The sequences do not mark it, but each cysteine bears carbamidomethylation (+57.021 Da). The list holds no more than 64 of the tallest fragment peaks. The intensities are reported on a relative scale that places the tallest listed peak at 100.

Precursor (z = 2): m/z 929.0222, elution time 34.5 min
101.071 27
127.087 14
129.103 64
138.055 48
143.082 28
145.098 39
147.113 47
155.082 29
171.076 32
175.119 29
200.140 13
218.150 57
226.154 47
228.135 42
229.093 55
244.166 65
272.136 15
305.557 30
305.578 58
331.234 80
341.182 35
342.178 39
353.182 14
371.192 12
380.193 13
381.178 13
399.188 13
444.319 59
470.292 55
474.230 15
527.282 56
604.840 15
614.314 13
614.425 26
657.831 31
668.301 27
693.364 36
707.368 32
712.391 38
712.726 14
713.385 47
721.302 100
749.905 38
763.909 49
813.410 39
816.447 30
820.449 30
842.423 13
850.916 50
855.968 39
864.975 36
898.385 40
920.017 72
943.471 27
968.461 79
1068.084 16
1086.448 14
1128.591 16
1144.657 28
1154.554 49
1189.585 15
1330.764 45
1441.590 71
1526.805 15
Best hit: KPDSVSVETGKDAVILAK - 99%
Mods: none
Chemical formula: C81H141N21O28
Error: +2.3 ppm
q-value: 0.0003
Protein: Myosin-binding protein C, fast-type (Mybpc2, Q5XKE0)
Residues: 53-70
Measured neutral mass: 1856.030 Da
Stretches of unproven order: S4-V5, G10-K11
Labelled peaks: 129.103 = y1-H2O; 147.113 = y1; 200.140 = y2-H2O; 218.150 = y2; 226.154 = b2; 331.234 = y3; 341.182 = b3; 399.188 = int PDSV; 444.319 = y4; 527.282 = b5; 614.314 = b6; 614.425 = y6; 657.831 = b13 2+; 707.368 = b14 2+; 713.385 = b7; 763.909 = b15 2+; 816.447 = y16 2+; 820.449 = b16 2+; 842.423 = b8; 855.968 = b17 2+; 864.975 = y17 2+; 920.017 = p-H2O 2+; 943.471 = b9; 1128.591 = b11; 1144.657 = y11; 1330.764 = y13; 1526.805 = b15

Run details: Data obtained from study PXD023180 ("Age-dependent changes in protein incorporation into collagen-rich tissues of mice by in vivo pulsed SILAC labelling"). Taxonomy: Mus musculus. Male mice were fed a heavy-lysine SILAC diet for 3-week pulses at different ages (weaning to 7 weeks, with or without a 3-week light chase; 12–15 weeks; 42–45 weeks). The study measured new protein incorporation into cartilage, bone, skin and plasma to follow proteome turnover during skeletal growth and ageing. Recorded for this sample: treatment: pulsed SILAC heavy lysine diet. The protease used was trypsin. The fragmentation method was HCD.